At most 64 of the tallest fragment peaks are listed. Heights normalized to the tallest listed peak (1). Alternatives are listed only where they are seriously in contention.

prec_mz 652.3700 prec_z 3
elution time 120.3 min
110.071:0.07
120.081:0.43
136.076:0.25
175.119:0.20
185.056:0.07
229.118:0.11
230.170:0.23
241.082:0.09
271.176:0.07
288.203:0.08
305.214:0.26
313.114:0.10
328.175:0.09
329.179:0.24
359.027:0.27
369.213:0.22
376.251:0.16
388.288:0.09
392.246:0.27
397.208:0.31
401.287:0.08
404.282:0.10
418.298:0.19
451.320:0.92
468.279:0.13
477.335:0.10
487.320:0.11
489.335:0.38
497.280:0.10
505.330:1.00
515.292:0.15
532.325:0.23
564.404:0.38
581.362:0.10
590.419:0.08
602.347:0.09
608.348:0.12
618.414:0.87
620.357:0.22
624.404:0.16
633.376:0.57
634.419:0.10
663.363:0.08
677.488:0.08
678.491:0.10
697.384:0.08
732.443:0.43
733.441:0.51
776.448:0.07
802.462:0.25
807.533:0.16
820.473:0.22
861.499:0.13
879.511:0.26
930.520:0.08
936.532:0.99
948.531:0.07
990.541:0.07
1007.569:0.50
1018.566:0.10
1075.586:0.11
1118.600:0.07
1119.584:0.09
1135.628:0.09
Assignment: [TMTpro]-SLIN[Deamidated]SQAGFVTMILR (0.99)
Modifications: a TMTpro tag on the N-terminus and deamidation on N4 | Chemical formula: C81[13C]7H148N20[15N]2O25S | Calculated mass: 1954.0882 Da | Explained intensity: 57% | Bonds covered: 14 of 14 | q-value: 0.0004 | Taxon: Mus musculus
Labelled peaks:
110.071:0.07 <none>
120.081:0.43 <F immonium>
136.076:0.25 <none>
175.119:0.20 <y(1)>
185.056:0.07 <none>
229.118:0.11 <internal IN[Deamidated]>
230.170:0.23 <none>
241.082:0.09 <none>
271.176:0.07 <y(2)-17>
288.203:0.08 <y(2)>
305.214:0.26 <tag ion>
313.114:0.10 <none>
328.175:0.09 <none>
329.179:0.24 <none>
359.027:0.27 <none>
369.213:0.22 <none>
376.251:0.16 <none>
388.288:0.09 <none>
392.246:0.27 <b(1)>
397.208:0.31 <none>
401.287:0.08 <y(3)>
404.282:0.10 <none>
418.298:0.19 <none>
451.320:0.92 <none>
468.279:0.13 <none>
477.335:0.10 <a(2)>
487.320:0.11 <b(2)-18>
489.335:0.38 <none>
497.280:0.10 <none>
505.330:1.00 <b(2)>
515.292:0.15 <none>
532.325:0.23 <y(4)>
564.404:0.38 <none>
581.362:0.10 <none>
590.419:0.08 <a(3)>
602.347:0.09 <none>
608.348:0.12 <none>
618.414:0.87 <b(3)>
620.357:0.22 <none>
624.404:0.16 <none>
633.376:0.57 <y(5)>
634.419:0.10 <none>
663.363:0.08 <none>
677.488:0.08 <none>
678.491:0.10 <none>
697.384:0.08 <none>
732.443:0.43 <y(6)>
733.441:0.51 <b(4)>
776.448:0.07 <none>
802.462:0.25 <b(5)-18>
807.533:0.16 <none>
820.473:0.22 <b(5)>
861.499:0.13 <y(7)-18>
879.511:0.26 <y(7)>
930.520:0.08 <b(6)-18>
936.532:0.99 <y(8)>
948.531:0.07 <b(6)>
990.541:0.07 <y(9)-17>
1007.569:0.50 <y(9)>
1018.566:0.10 <none>
1075.586:0.11 <none>
1118.600:0.07 <y(10)-17>
1119.584:0.09 <none>
1135.628:0.09 <y(10)>

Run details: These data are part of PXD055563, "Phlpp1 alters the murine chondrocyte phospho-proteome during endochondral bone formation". Sample origin: Mus musculus. Recorded for this sample: material: chondrocytes; extract: total protein (unenriched); fraction: 04. The protease here was trypsin. These spectra were measured on Orbitrap Fusion Lumos.